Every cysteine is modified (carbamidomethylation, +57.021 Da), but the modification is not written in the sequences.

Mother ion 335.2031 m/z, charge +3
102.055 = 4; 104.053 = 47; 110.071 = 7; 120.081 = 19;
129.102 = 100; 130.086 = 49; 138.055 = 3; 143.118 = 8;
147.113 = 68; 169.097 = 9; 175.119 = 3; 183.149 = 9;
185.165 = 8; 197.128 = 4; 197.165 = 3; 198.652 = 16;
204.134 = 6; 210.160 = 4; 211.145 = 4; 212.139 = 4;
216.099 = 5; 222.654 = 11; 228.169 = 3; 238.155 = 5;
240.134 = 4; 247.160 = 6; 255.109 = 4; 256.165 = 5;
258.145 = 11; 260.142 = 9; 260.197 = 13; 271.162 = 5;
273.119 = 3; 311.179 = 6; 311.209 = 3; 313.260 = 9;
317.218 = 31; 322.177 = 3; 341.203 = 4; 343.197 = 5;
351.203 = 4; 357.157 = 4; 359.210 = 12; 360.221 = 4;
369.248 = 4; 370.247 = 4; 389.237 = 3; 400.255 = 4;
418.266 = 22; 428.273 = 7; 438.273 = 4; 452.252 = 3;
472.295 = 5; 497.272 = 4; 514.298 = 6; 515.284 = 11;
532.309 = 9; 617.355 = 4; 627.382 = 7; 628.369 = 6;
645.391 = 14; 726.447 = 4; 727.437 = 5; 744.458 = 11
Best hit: MKVINTGIK
Confidence in the match: near certain, 99%
Other contenders: -
Modified residues: none | Chemical formula: C44H82N12O12S | Error: -2.1 ppm | Cleavages seen: 7 of 8 | Source protein: RNA cytosine C(5)-methyltransferase NSUN2 (NSUN2, Q08J23) | Residues: 578-586 | Species: Homo sapiens
Assigned peaks: imm(M) (104.053), y1-18 (129.102), y1-17 (130.086), y1 (147.113), int. NT (216.099), int. KV (228.169), int. NTG-18 (255.109), y5-17^2 (258.145), b2 (260.142), y2 (260.197), int. NTG (273.119), y3 (317.218), b3-18 (341.203), b3 (359.210), y4-18 (400.255), y4 (418.266), y8-17^2 (428.273), b4 (472.295), y5-18 (514.298), y5-17 (515.284), y5 (532.309), y6-18 (627.382), y6-17 (628.369), y6 (645.391), y7-18 (726.447), y7-17 (727.437), y7 (744.458)

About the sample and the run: Organism(s): Homo sapiens. Sample conditions: material: cell line; strain: PEO1. enzyme=trypsin. Ions fragmented via HCD.